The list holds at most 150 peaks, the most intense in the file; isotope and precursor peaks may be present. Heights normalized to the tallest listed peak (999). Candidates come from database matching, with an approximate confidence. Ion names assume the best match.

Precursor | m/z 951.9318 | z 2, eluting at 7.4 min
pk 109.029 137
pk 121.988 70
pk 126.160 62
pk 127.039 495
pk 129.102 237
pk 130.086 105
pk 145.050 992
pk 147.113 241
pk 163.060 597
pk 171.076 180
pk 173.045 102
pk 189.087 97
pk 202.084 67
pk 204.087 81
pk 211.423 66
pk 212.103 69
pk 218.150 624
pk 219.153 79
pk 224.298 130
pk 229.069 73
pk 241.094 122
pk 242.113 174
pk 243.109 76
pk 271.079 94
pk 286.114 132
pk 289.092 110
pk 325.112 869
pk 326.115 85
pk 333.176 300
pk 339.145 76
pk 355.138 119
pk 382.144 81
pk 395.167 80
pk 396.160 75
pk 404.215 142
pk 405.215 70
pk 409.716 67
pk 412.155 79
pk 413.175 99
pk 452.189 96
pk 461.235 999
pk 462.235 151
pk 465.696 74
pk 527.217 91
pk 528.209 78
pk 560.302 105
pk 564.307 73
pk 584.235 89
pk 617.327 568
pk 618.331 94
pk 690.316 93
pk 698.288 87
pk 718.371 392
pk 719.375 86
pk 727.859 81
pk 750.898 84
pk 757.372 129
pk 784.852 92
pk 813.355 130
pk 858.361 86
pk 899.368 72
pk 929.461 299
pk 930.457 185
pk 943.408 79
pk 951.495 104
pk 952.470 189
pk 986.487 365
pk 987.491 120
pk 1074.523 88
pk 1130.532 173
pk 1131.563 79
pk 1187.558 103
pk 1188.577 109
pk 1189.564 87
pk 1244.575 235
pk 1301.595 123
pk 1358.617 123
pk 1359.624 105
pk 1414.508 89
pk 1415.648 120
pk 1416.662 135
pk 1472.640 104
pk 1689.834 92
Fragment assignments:
ion	m/z
y1+	147.11
y2+	218.15
y3+	333.18
y4+	404.22
y5+	461.24
y6+	560.30
y7+	617.33
y8+	718.37
y10+	929.46
y11+	986.49
y13+	1130.53
y14+	1187.56
y15+	1244.58
y16+	1301.60
y17+	1358.62
y18+	1415.65
b2+	189.09
y1-H2O+	129.10
y1-NH3+	130.09
y21-H2O++	784.85
y22-H2O++	813.36
b2-H2O+	171.08
b3-H2O+	242.11
b6-H2O+	413.18
b8-H2O+	527.22
b9-H2O+	584.24
b11-H2O+	698.29
b14-H2O+	899.37
precursor-NH3++	943.41
internal GGS	202.08
internal PN	212.10
internal AGGG	243.11
y2+ 13C	219.15
y4+ 13C	405.22
y5+ 13C	462.24
y7+ 13C	618.33
y8+ 13C	719.38
y10+ 13C	930.46
y11+ 13C	987.49
y17+ 13C	1359.62
y18+ 13C	1416.66
Proposed sequence: STAGGGGGGGGGGSGPNTGVGADAK
Assignment confidence: high
Other contenders: none in contention
Mods: none
Formula: C73H119N27O33
Calculated mass: 1901.8464 Da
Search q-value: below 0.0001
Source protein: Uncharacterized protein (CHLRE_16g683147v5, A0A2K3CW18)
Order not shown by the fragments: S1-T2, A3-G7, G13-S14, P16-N17

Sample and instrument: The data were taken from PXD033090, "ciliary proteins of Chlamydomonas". Organism: Chlamydomonas reinhardtii. The sample: strain: 21gr (CC-1690, mt+); genotype: wild type; material: cilia. The proteins had been digested by trypsin. Instrument: Q Exactive HF; fragmentation: HCD.